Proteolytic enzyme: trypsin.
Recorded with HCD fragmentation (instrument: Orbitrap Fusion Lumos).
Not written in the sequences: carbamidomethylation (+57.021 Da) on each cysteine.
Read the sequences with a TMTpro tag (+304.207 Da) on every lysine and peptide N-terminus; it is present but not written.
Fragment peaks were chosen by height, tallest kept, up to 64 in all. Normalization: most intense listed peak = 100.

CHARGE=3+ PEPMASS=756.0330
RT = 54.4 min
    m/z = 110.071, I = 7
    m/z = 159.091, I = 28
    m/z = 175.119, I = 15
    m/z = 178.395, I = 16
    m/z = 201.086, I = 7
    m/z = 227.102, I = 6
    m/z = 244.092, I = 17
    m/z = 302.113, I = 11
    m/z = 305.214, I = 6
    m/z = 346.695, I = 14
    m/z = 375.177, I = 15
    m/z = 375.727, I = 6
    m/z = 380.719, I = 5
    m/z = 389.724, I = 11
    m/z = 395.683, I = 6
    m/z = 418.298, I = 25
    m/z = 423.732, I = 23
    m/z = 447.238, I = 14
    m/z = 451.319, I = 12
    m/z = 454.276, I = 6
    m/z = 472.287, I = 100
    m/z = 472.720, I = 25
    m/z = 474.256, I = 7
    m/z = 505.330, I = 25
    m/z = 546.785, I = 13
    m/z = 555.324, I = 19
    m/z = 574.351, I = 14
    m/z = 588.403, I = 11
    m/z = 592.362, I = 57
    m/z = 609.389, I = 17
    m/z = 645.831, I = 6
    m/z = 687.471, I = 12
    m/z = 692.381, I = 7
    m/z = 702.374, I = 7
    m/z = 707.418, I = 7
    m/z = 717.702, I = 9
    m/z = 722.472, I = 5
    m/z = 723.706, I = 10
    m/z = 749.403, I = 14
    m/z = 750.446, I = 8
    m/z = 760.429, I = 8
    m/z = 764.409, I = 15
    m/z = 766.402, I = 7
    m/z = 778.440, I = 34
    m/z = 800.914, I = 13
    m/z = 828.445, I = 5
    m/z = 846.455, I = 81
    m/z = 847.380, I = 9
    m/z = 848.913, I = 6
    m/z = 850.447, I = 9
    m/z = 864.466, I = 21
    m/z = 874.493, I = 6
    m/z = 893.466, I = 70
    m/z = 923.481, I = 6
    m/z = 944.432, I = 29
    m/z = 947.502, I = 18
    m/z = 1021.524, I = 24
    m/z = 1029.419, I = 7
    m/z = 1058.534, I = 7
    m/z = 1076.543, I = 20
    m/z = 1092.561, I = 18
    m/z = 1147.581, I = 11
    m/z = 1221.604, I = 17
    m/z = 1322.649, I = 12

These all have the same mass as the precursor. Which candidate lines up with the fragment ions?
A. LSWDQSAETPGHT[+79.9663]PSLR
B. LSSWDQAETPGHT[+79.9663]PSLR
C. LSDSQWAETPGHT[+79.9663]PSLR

B, namely LSSWDQAETPGHT[+79.9663]PSLR. Matching the b and y ions to the spectrum gives 12 for A, 15 for B and 12 for C.

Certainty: 99%
Annotated peaks: 110.07 immonium H | 159.09 immonium W | 175.12 y1 | 201.09 internal-AE | 244.09 internal-DQ | 302.11 internal-WD | 305.21 intact tag | 346.70 y6-H3PO4^2+ | 395.68 y6^2+ | 418.30 b1 | 423.73 y8-H3PO4^2+ | 454.28 y4-H2O | 472.29 y4 | 472.72 y8^2+ | 474.26 y9-H3PO4^2+ | 505.33 b2 | 555.32 y5-H3PO4 | 574.35 b3-H2O | 592.36 b3 | 692.38 y6-H3PO4 | 749.40 y7-H3PO4 | 750.45 a4 | 760.43 b4-H2O | 778.44 b4 | 846.46 y8-H3PO4 | 847.38 y7 | 848.91 b13-H3PO4^2+ | 893.47 b5 | 944.43 y8 | 947.50 y9-H3PO4 | 1021.52 b6 | 1076.54 y10-H3PO4 | 1092.56 b7 | 1147.58 y11-H3PO4 | 1221.60 b8 | 1322.65 b9